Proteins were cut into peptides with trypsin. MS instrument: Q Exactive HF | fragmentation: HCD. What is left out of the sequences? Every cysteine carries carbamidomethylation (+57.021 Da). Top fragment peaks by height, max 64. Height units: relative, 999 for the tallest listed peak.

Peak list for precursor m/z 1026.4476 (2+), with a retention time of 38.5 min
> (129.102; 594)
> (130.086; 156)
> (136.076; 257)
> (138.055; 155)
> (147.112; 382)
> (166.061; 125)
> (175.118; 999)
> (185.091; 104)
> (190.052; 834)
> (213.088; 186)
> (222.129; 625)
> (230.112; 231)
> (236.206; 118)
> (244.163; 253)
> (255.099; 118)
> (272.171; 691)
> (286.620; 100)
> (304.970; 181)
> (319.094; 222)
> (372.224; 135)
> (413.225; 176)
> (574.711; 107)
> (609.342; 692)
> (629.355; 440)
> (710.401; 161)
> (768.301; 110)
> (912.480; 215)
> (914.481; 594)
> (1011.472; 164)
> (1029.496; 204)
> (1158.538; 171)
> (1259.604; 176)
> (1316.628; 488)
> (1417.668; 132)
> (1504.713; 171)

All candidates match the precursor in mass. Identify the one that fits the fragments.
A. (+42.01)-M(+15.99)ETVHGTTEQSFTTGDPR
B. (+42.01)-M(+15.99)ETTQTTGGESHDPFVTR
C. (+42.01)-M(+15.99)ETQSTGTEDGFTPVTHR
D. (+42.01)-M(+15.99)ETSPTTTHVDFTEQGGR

C. Compare the matched b and y ions: 4 for A, 3 for B, 13 for C and 3 for D.

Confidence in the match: 99%
Interpreted peaks:
* 175.12 = y1
* 190.05 = b1
* 230.11 = int. TQ
* 255.10 = b2-CH4SO
* 319.09 = b2
* 413.23 = y3
* 609.34 = y5
* 710.40 = y6
* 914.48 = y8
* 1029.50 = y9
* 1158.54 = y10
* 1259.60 = y11
* 1316.63 = y12
* 1417.67 = y13
* 1504.71 = y14